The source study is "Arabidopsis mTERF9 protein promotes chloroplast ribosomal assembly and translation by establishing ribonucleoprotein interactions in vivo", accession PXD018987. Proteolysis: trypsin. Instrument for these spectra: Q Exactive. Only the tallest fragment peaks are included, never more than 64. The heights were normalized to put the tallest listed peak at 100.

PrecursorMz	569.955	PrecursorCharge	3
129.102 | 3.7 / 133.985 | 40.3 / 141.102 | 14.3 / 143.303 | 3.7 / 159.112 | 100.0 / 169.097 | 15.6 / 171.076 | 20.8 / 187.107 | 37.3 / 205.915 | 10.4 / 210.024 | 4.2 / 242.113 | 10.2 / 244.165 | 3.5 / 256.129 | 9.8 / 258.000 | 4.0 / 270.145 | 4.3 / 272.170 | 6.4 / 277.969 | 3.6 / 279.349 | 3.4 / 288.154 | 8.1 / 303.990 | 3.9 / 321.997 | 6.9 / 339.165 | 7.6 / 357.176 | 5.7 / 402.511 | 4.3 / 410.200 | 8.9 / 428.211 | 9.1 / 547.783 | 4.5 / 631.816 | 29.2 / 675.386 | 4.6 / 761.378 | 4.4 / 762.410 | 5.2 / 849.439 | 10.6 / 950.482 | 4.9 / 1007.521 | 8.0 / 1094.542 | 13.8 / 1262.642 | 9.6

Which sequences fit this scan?
  SVTSAPASGTSSSSKTPR (almost certain, 99%)

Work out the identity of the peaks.
159.112 is a2, 169.097 is b2-H2O, 187.107 is b2, 256.129 is int(SAP), 270.145 is b3-H2O, 272.170 is y2, 288.154 is b3, 357.176 is b4-H2O, 428.211 is b5-H2O, 547.783 is y11^2+, 631.816 is y13^2+, 675.386 is y6, 761.378 is y16^2+, 762.410 is y7, 849.439 is y8, 950.482 is y9, 1007.521 is y10, 1094.542 is y11, 1262.642 is y13